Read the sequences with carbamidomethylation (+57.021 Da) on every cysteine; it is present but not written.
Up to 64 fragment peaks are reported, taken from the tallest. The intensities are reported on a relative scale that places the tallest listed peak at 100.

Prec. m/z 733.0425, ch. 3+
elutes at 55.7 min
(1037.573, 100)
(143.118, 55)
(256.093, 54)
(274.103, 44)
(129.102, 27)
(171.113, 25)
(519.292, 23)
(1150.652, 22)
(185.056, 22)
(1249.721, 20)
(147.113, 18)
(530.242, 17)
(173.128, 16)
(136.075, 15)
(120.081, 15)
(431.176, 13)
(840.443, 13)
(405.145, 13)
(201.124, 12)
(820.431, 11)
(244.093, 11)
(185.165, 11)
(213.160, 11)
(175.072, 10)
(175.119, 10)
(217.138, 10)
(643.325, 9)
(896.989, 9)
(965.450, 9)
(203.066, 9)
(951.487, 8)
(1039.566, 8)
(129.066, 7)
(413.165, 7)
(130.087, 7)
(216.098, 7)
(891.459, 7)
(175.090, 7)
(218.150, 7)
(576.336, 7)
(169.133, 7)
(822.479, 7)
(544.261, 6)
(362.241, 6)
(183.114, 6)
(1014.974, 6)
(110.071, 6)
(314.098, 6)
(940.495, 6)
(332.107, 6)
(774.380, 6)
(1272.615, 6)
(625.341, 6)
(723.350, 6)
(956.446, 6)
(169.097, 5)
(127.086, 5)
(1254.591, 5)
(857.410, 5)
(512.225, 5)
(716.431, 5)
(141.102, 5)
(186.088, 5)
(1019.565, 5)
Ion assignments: y1 +K 147.113, y2 +A 218.150, y7 716.431, y10 +PSH 1037.573, y10^2+ 519.292, y11 +I 1150.652, y12 +V 1249.721, y16^2+ 840.443, y17^2+ +I 896.989, b2 +DS 203.066, b3 +A 274.103, b4 +M 405.145, y1-H2O 129.102, y1-NH3 130.087, y2-NH3 201.124, y10-H2O 1019.565, b2-H2O 185.056, b3-H2O 256.093, a2 175.072, int(VI-CO) 185.165, int(VI) 213.160, int(DDT-H2O) 314.098, int(DDT) 332.107, int(DDTV) 431.176, immonium H 110.071
Proposed sequence: DSAMIDDTVVIPSHQVSALAK, 0.99
Modified residues: none
Monoisotopic mass: 2196.1096 Da
Precursor mass error: -1.8 ppm
Matched intensity: 56%
Bonds covered: 10 of 20
Precursor neutral mass: 2196.106 Da
Stretches of unproven order: D1-S2, D6-V9, P12-H14, Q15-L19

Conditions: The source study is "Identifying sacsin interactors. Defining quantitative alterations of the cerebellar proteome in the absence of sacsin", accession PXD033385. Species listed for the study: Homo sapiens and Mus musculus. Mouse cerebellum lysed in 8 M urea, in-solution trypsin digestion, label-free nLC-ESI-MS/MS on Orbitrap Exploris 480; sacsin immunoprecipitation eluates from differentiated SH-SY5Y cells analysed on Q Exactive HF. Sample conditions: strain: C57BL/6; material: cerebellum; genotype: wild type; extract: whole tissue lysate (8 M urea); method: Orbitrap Exploris 480. Enzyme: trypsin. Method used for fragmentation: HCD.